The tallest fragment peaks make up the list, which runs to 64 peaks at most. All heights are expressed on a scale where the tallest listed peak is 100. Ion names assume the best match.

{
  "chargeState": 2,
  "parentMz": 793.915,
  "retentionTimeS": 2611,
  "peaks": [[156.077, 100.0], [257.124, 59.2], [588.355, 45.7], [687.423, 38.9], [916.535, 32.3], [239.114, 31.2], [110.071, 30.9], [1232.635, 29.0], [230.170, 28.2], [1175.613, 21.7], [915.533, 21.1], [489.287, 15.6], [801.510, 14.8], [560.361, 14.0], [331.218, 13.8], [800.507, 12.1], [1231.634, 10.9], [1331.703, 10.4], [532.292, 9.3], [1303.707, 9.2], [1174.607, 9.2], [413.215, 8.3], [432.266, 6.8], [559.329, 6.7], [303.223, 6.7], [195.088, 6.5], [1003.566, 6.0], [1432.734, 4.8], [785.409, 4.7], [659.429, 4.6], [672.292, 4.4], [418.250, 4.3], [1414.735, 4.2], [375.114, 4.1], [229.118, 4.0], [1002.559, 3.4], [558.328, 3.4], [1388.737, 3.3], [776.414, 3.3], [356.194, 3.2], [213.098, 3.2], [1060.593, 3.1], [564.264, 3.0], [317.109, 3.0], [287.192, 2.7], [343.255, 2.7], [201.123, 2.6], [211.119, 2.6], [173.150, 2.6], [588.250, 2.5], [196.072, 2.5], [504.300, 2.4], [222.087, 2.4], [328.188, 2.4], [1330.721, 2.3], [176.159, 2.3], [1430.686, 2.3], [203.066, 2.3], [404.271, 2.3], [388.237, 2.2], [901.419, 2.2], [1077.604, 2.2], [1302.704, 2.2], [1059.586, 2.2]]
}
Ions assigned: H immonium at 110.07, y1 at 156.08, int(VT) at 201.12, int(DS) at 203.07, int(LD) at 229.12, whole tag at 230.17, y2-H2O at 239.11, y2 at 257.12, a1 at 303.22, int(SGDG) at 317.11, int(VLD) at 328.19, b1 at 331.22, y3 at 356.19, int(DSGD) at 375.11, a2 at 404.27, y4 at 413.22, b2 at 432.27, b3 at 489.29, a4 at 560.36, b4 at 588.36, a5 at 659.43, y7 at 672.29, b5 at 687.42, p-NH3(2+) at 785.41, b6 at 800.51, b7 at 915.53, b8 at 1002.56, b9 at 1059.59, b10 at 1174.61, b11 at 1231.63
Possible peptides:
#1 (+229.16)-TTGVVLDSGDGVTH (99%)
Formula: C64[13C]4H112N17[15N]O25
Explained intensity: 70%
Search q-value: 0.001
Specificity: one end was not made by the enzyme

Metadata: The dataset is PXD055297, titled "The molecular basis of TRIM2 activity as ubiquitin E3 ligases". Species listed for the study: Homo sapiens and Mus musculus. The sample: method: TMT isobaric labelling, high pH reversed-phase fractionation, nanoLC-MS/MS DDA; fraction: fraction 7. The protein sample was treated with trypsin for digestion. Frag. method: HCD.